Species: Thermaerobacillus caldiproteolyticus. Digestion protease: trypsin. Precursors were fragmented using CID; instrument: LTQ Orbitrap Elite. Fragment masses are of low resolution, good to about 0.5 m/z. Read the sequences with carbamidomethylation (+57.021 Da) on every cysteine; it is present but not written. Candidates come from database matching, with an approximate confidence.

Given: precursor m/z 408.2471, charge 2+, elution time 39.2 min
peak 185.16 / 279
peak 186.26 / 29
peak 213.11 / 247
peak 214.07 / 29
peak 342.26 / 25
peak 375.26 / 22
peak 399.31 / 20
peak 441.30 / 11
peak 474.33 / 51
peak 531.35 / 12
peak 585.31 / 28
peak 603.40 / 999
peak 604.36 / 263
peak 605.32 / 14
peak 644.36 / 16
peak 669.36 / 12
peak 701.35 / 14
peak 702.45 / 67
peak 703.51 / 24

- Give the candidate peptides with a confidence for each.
  LVEVVEK [almost certain, 99%]

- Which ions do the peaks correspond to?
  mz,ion
185.16,a2
213.11,b2
342.26,b3
375.26,y3
441.30,b4
474.33,y4
585.31,y5-H2O
603.40,y5
604.36,y5 iso1
702.45,y6
703.51,y6 iso1

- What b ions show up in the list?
  b2, b3 and b4.

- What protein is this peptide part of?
  Small ribosomal subunit protein uS17 (rpsQ, A0A7V9Z9Y0), residues 77 to 83.

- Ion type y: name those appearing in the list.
  y3, y4, y5 and y6.

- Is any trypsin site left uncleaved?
  None present.